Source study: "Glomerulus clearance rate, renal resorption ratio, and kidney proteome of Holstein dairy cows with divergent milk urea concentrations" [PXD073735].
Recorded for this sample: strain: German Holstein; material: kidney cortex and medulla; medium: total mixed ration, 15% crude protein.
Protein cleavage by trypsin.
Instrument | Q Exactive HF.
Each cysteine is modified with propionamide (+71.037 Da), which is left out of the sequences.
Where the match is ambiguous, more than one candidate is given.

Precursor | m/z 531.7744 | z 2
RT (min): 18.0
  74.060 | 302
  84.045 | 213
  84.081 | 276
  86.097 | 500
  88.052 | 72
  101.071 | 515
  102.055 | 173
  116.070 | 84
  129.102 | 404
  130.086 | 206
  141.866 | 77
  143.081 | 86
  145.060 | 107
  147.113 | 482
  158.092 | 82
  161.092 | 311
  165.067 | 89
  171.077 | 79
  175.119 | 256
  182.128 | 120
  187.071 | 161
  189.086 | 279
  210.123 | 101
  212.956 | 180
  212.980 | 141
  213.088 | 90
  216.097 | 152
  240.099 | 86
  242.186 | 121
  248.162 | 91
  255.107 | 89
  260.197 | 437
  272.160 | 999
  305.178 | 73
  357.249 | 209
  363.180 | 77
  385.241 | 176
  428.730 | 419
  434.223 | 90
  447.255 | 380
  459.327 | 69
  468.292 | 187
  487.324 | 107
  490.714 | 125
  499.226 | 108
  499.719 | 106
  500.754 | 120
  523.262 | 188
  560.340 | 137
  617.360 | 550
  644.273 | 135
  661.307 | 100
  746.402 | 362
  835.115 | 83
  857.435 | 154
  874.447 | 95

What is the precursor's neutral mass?
Evaluating 2 × (m/z − 1.00728) gives 1061.534 Da.

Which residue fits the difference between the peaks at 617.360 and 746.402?
Here the gap is 129.042, a match for glutamate (E) with its residue mass of 129.043.

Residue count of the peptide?
11 amino acid residues.

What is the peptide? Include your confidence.
TSQEGLGGSVK
Match probability: 0.99

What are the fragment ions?
147.113 y1, 447.255 y5, 560.340 y6, 617.360 y7, 746.402 y8, 189.086 b2, 129.102 y1-H2O, 130.086 y1-NH3, 272.160 y6-NH3++, 857.435 y9-NH3, 428.730 y9-H2O++, 171.077 b2-H2O, 74.060 a1, 161.092 a2, 523.262 precursor-NH3++, 145.060 GS internal, 187.071 EG internal, 216.097 SQ internal, 84.045 immonium E-H2O, 84.081 immonium K-NH3, 86.097 immonium L/I, 101.071 immonium Q, 102.055 immonium E

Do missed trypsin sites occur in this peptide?
No, none.